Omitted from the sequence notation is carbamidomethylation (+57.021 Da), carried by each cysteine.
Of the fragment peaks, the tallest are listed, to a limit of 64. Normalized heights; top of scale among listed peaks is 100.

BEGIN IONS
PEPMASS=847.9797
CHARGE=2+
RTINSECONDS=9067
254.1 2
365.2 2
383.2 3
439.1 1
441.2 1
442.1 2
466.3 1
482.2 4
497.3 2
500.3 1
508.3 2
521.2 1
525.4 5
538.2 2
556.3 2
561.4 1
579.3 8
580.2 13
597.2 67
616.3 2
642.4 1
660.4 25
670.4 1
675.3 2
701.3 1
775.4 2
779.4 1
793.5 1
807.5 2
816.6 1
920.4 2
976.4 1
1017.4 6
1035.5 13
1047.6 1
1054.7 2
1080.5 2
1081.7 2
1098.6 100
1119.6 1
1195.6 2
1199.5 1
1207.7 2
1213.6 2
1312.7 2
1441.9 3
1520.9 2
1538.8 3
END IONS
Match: RPEVDPILDTVTALR (very strong)
Theoretical neutral mass: 1693.9363 Da
Precursor mass error: +5.0 ppm
Backbone bonds with an ion: 8 of 14
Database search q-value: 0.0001
Observed mass: 1693.945 Da
Order taken from the database: P6-I7, T10-R15
Interpreted peaks: {"b2": 254.1, "b3-H2O": 365.2, "b3": 383.2, "y4-H2O": 442.1, "b4": 482.2, "b5-H2O": 579.3, "b5-NH3": 580.2, "b5": 597.2, "y6": 660.4, "y7": 775.4, "b7": 807.5, "b8": 920.4, "b9-H2O": 1017.4, "b9": 1035.5, "y10-H2O": 1080.5, "y10-H2O+i": 1081.7, "y10": 1098.6, "b10-NH3": 1119.6, "y11-H2O": 1195.6, "a11": 1207.7, "y11": 1213.6, "y12": 1312.7, "y13": 1441.9, "y14": 1538.8}

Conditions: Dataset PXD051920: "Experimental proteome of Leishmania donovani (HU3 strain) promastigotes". Species of origin: Leishmania donovani. Cleaved with trypsin. The instrument was LTQ Orbitrap Velos. Fragment m/z values are accurate only to about 0.5.